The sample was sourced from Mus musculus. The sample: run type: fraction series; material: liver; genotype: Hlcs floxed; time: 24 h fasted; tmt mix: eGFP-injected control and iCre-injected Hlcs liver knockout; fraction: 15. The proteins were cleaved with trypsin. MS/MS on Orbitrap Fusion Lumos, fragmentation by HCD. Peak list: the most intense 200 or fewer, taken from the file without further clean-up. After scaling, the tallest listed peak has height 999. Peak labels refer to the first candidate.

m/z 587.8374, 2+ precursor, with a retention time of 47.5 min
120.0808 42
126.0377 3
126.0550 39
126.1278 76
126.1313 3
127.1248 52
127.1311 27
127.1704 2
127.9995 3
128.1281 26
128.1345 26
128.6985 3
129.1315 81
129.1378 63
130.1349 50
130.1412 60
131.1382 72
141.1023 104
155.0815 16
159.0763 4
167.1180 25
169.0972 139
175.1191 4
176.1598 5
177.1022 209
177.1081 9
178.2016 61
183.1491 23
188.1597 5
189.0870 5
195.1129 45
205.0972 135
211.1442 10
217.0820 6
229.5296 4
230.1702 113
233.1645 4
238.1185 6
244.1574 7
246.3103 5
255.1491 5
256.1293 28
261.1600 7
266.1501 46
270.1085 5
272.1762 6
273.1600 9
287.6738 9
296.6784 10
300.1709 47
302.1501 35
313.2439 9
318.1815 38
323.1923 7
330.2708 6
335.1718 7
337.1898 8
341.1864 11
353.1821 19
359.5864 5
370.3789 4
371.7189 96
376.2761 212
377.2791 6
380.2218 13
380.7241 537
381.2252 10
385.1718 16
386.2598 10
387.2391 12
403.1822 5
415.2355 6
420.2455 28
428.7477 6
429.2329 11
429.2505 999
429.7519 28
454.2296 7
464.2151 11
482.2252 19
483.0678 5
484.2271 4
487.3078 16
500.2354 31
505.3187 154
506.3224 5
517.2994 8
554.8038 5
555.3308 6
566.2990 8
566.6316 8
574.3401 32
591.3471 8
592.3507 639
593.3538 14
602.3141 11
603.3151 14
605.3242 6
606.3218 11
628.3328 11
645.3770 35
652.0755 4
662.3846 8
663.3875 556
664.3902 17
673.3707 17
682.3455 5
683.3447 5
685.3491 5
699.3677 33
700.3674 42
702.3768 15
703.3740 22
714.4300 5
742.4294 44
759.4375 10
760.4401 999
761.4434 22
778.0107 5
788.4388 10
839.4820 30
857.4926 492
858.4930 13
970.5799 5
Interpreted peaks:
120.0808 → imm. F
126.1278 → tag reporter
126.1313 → tag reporter
127.1248 → tag reporter
127.1311 → tag reporter
128.1281 → tag reporter
128.1345 → tag reporter
129.1315 → tag reporter
129.1378 → tag reporter
130.1349 → tag reporter
130.1412 → tag reporter
131.1382 → tag reporter
141.1023 → internal PA-CO
159.0763 → internal AS
167.1180 → internal PP-CO
169.0972 → internal PA
177.1022 → a2
183.1491 → internal LP-CO
189.0870 → internal SE-CO
195.1129 → internal PP
205.0972 → b2
211.1442 → internal LP
217.0820 → internal SE
230.1702 → tag ion
233.1645 → internal FL-CO
238.1185 → internal PAS-H2O
256.1293 → internal PAS
261.1600 → internal FL
266.1501 → internal PPA
300.1709 → b3-H2O
318.1815 → b3
323.1923 → y4-H2O^2
353.1821 → internal PPAS
371.7189 → y5-H2O^2
376.2761 → y1
377.2791 → y1 13C
380.7241 → y5^2
381.2252 → y5^2 13C
385.1718 → internal PASE
387.2391 → a4
415.2355 → b4
420.2455 → y6-H2O^2
429.2505 → y6^2
429.7519 → y6^2 13C
482.2252 → internal PPASE
487.3078 → y2-H2O
505.3187 → y2
506.3224 → y2 13C
574.3401 → y3-H2O
592.3507 → y3
593.3538 → y3 13C
645.3770 → y4-H2O
663.3875 → y4
664.3902 → y4 13C
742.4294 → y5-H2O
760.4401 → y5
761.4434 → y5 13C
839.4820 → y6-H2O
857.4926 → y6
858.4930 → y6 13C
970.5799 → y7
Ranked matches:
1) GFLPPASEK(tmt) - high, 99%
Modified residues: a TMT 6/10/11-plex tag on K9 | Calculated mass: 1173.6597 Da | Precursor mass error: +0.5 ppm | Matched intensity: 91% | Observed mass: 1173.660 Da | Residues whose order the peaks leave open: G1-F2